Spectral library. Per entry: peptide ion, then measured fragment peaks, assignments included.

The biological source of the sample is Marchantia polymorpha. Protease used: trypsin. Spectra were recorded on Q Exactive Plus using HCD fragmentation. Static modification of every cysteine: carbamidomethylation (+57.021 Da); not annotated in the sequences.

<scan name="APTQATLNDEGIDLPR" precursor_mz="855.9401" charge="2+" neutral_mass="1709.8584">
<mz_values>101.071 141.102 169.097 175.119 221.091 230.113 270.144 272.171 283.141 287.171 309.156 320.160 327.166 380.193 385.255 398.202 419.228 441.246 469.237 500.282 552.278 570.288 670.387 799.432 811.908 820.412 846.931 847.430 847.915 914.457 1028.499 1062.478 1141.589 1193.504 1242.629 1292.576 1313.666 1441.704 1542.779 1543.760</mz_values>
<intensity_values>0.16 0.44 0.39 0.26 0.18 0.20 0.18 0.51 0.13 0.14 0.17 0.32 0.35 0.14 0.70 0.57 0.21 0.14 0.32 0.23 0.19 0.14 0.34 0.39 0.13 0.24 0.21 0.38 0.17 0.32 0.77 0.21 0.59 0.40 1.00 0.29 0.80 0.15 0.30 0.16</intensity_values>
<label>"imm(Q)" "a2" "b2" "y1" "" "int(TQ)" "b3" "y2" "" "" "int(PTQ-H2O)" "" "int(PTQ)" "b4-H2O" "y3" "b4" "" "a5" "b5" "y4" "b6-H2O" "b6" "y6" "y7" "y15-NH3^2" "y15^2" "p-H2O^2" "p-NH3^2" "" "y8" "y9" "" "y10" "" "y11" "" "y12" "" "y14" ""</label>
</scan>
ID confidence: high

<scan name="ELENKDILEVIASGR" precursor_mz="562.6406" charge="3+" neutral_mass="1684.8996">
<mz_values>102.055 120.081 129.102 158.092 175.118 185.164 197.128 201.123 213.159 215.138 225.122 229.117 232.140 243.132 252.150 302.145 308.157 319.171 390.208 403.230 430.170 503.292 518.255 525.244 543.255 602.361 615.308 711.329 713.387 729.338 731.402 824.412 842.423 844.485 925.437 937.495 955.502 1066.539 1084.547 1183.622</mz_values>
<intensity_values>0.23 0.42 0.07 0.05 0.14 0.12 0.09 0.07 0.06 0.22 0.06 0.05 0.06 0.14 0.08 0.06 0.29 0.30 1.00 0.13 0.15 0.81 0.13 0.08 0.12 0.40 0.41 0.15 0.13 0.09 0.38 0.23 0.20 0.07 0.09 0.07 0.06 0.08 0.11 0.05</intensity_values>
<label>"a1" "" "" "y1-NH3" "y1" "int(VI-CO)" "" "int(DI-CO)" "int(VI)" "a2" "b2-H2O" "int(DI)" "y2" "b2" "y5^2" "y3-NH3" "" "y3" "y4" "" "" "y5" "" "" "" "y6" "" "b6-H2O" "y7-H2O" "b6" "y7" "b7-H2O" "b7" "y8" "" "b8-H2O" "b8" "b9-H2O" "b9" "b10"</label>
</scan>
ID confidence: high

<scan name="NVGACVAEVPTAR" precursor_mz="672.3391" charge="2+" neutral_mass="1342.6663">
<mz_values>101.071 125.619 127.086 128.082 129.102 133.042 136.075 141.102 147.112 159.112 169.097 175.119 186.123 200.139 214.118 228.134 242.149 271.140 285.155 289.096 297.154 342.178 388.159 427.230 444.256 543.324 591.309 662.347 743.403 754.413 832.417 842.471 945.490 989.463 1002.503 1060.564 1073.534 1102.539 1117.580 1130.560</mz_values>
<intensity_values>0.05 0.06 0.08 0.06 0.10 0.10 0.08 0.08 0.05 0.05 0.13 0.13 0.98 0.15 0.64 0.15 0.17 0.28 0.07 0.12 0.08 0.13 0.06 0.08 0.49 0.27 0.07 0.09 0.73 0.05 0.05 0.38 0.05 0.06 0.50 0.10 0.17 0.08 0.13 1.00</intensity_values>
<label>"" "" "" "" "" "imm(C(cam))" "" "" "" "" "" "y1" "a2" "" "b2" "int(VGA)" "" "b3" "" "int(GAC)" "" "b4" "" "y4-NH3" "y4" "y5" "" "" "y7" "" "" "y8" "" "" "y9" "" "y10" "" "" "y11"</label>
</scan>
ID confidence: high

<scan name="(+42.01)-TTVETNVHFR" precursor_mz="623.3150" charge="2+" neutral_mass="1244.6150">
<mz_values>129.102 157.097 173.128 175.119 185.092 201.123 209.092 227.102 245.112 280.165 284.160 298.177 308.161 316.186 322.187 326.170 344.181 353.182 371.191 375.198 442.722 446.235 451.725 452.250 459.245 501.261 545.305 551.789 558.314 644.374 672.358 773.403 775.412 874.484 884.434 902.446 961.514 1001.513 1060.580 1102.555</mz_values>
<intensity_values>0.07 0.17 0.27 0.14 0.26 0.14 0.15 0.53 0.13 0.09 0.17 0.07 0.07 0.10 0.17 0.23 0.22 0.14 0.07 0.07 0.12 0.14 0.07 0.10 0.25 0.10 0.11 0.09 0.10 0.11 0.20 0.53 0.22 0.08 0.11 1.00 0.28 0.25 0.08 0.08</intensity_values>
<label>"" "" "int(TV-CO)" "y1" "" "int(TV)" "" "b2-H2O" "b2" "" "" "" "" "a3" "y2" "b3-H2O" "b3" "" "" "" "y7-H2O^2" "" "y7^2" "" "y3" "y8^2" "" "y9^2" "y4" "" "y5" "y6" "" "" "y7-H2O" "y7" "" "y8" "" "y9"</label>
</scan>
ID confidence: high

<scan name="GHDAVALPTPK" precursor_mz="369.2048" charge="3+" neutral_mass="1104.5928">
<mz_values>110.071 120.081 129.102 130.086 136.076 147.112 149.045 157.134 167.055 167.093 171.112 175.119 181.097 195.088 199.107 201.124 221.636 226.154 226.615 244.165 253.093 262.135 272.160 292.103 299.061 310.114 345.213 355.197 381.151 398.239 424.254 442.265 452.177 480.219 523.261 533.243 551.256 555.349 625.319 626.383</mz_values>
<intensity_values>0.10 0.08 0.18 0.06 0.13 0.15 0.10 0.04 0.32 0.04 0.08 0.05 0.06 0.14 0.09 0.06 0.25 0.15 0.06 1.00 0.04 0.05 0.04 0.04 0.29 0.23 0.11 0.27 0.36 0.05 0.38 0.31 0.11 0.31 0.13 0.08 0.58 0.05 0.04 0.04</intensity_values>
<label>"imm(H)" "" "y1-H2O" "y1-NH3" "" "y1" "" "" "" "a2" "int(AV)" "" "int(PT-H2O)" "b2" "int(PT)" "" "y4^2" "y2-H2O" "" "y2" "int(HD)" "" "" "b3-H2O" "" "b3" "y3" "" "b4" "" "y4-H2O" "y4" "" "b5" "a6" "b6-H2O" "b6" "y5" "" "y6"</label>
</scan>
ID confidence: high

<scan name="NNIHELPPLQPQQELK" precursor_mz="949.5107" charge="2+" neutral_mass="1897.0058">
<mz_values>110.071 129.102 130.850 147.112 175.118 185.070 204.086 226.118 229.092 342.177 346.149 362.183 380.193 415.191 436.254 479.230 608.278 693.362 704.328 721.361 742.409 778.917 917.440 918.456 938.995 940.970 988.471 1080.604 1135.537 1156.575 1177.654 1282.600 1290.734 1353.640 1419.748 1482.685 1550.698 1551.710 1556.809 1897.323</mz_values>
<intensity_values>0.10 0.14 0.05 0.06 0.06 0.24 0.05 0.05 0.12 0.05 0.04 0.06 0.09 0.04 0.05 0.12 0.45 0.09 0.08 0.62 0.35 0.10 0.06 0.05 0.05 0.10 0.04 0.06 0.10 0.09 1.00 0.06 0.19 0.05 0.08 0.04 0.04 0.12 0.08 0.06</intensity_values>
<label>"imm(H)" "y1-H2O" "" "y1" "" "" "" "int(QP)" "b2" "b3" "" "int(IHE-H2O)" "int(IHE)" "" "int(PPLQ)" "b4" "b5" "a6" "b6-NH3" "b6" "y6" "y13^2" "" "" "" "" "" "y9" "" "" "y10" "" "y11" "" "" "" "" "" "" ""</label>
</scan>
ID confidence: high